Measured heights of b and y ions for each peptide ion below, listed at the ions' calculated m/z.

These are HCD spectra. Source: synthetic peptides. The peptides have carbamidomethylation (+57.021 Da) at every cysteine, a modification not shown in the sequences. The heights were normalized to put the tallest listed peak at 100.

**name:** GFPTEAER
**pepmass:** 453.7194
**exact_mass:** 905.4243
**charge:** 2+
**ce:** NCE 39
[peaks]
702.342 , 46 y6
605.289 , 100 y5
504.241 , 39 y4
375.199 , 32 y3
351.674 , 9 y6²⁺
304.162 , 4 y2
205.097 , 3 b2
175.119 , 37 y1
END

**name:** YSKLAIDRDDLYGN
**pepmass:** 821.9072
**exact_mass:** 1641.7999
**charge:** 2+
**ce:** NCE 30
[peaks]
1510.754 , 3 b13
1479.744 , 3 y13
1453.732 , 8 b12
1392.712 , 6 y12
1290.669 , 30 b11
1264.617 , 60 y11
1177.585 , 23 b10
1151.533 , 100 y10
1080.496 , 46 y9
1062.558 , 6 b9
967.412 , 30 y8
947.531 , 4 b8
852.385 , 17 y7
791.430 , 5 b7
755.880 , 17 b13²⁺
740.376 , 12 y13²⁺
727.370 , 31 b12²⁺
696.859 , 30 y12²⁺
676.403 , 10 b6
645.838 , 35 b11²⁺
589.296 , 34 b10²⁺
563.319 , 25 b5
492.282 , 53 b4
474.269 , 35 b8²⁺
466.230 , 5 y4
379.198 , 24 b3
353.146 , 23 y3
251.103 , 11 b2
190.082 , 10 y2
133.061 , 12 y1
END

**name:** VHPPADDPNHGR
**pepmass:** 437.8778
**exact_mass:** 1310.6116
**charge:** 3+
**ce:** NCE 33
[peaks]
978.439 , 23 y9
881.386 , 14 y8
810.349 , 12 y7
695.322 , 11 y6
580.295 , 61 y5
538.249 , 100 y10²⁺
489.723 , 74 y9²⁺
483.242 , 8 y4
441.197 , 6 y8²⁺
369.199 , 11 y3
348.165 , 7 y6²⁺
334.187 , 4 b3
290.651 , 21 y5²⁺
237.135 , 74 b2
232.140 , 6 y2
175.119 , 8 y1
END

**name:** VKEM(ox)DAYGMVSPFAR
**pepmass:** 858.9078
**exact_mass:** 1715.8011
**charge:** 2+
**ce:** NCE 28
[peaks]
1489.645 , 39 y13
1360.602 , 20 y12
1227.538 , 17 b11
1213.567 , 33 y11
1140.506 , 18 b10
1098.540 , 53 y10
1027.503 , 77 y9
864.440 , 100 y8
853.376 , 22 b7
809.374 , 62 y14²⁺
807.418 , 21 y7
690.313 , 21 b6
676.378 , 35 y6
619.276 , 19 b5
577.309 , 61 y5
490.277 , 51 y4
357.213 , 21 b3
246.156 , 10 y2
228.171 , 36 b2
175.119 , 33 y1
END

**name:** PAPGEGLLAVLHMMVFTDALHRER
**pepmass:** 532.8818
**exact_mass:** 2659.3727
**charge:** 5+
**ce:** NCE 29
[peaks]
878.443 , 8 y14²⁺
821.901 , 18 y13²⁺
753.371 , 20 y12²⁺
718.055 , 4 y18³⁺
687.851 , 16 y11²⁺
680.361 , 54 y17³⁺
642.666 , 100 y16³⁺
622.331 , 46 y10²⁺
622.320 , 46 b7
618.987 , 27 y15³⁺
585.964 , 18 y14³⁺
572.797 , 10 y9²⁺
548.270 , 23 y13³⁺
509.235 , 36 b6
499.262 , 11 y8²⁺
452.214 , 5 b5
448.738 , 6 y7²⁺
391.225 , 10 y6²⁺
175.119 , 5 y1
169.097 , 5 b2
END

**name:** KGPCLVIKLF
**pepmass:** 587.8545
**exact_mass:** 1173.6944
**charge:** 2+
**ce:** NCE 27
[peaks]
1046.607 , 5 y9
896.539 , 31 b8
768.444 , 36 b7
655.360 , 11 b6
556.291 , 6 b5
520.349 , 3 y4
505.315 , 42 b9²⁺
448.773 , 3 b8²⁺
407.265 , 6 y3
384.725 , 2 b7²⁺
279.170 , 44 y2
186.124 , 7 b2
166.086 , 100 y1
END

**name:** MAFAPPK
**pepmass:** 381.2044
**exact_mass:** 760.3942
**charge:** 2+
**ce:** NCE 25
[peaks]
630.361 , 62 y6
615.296 , 1 b6
559.324 , 44 y5
421.190 , 1 b4
412.255 , 21 y4
350.153 , 8 b3
341.218 , 100 y3
315.684 , 1 y6²⁺
280.166 , 4 y5²⁺
244.166 , 9 y2
203.085 , 32 b2
147.113 , 5 y1
END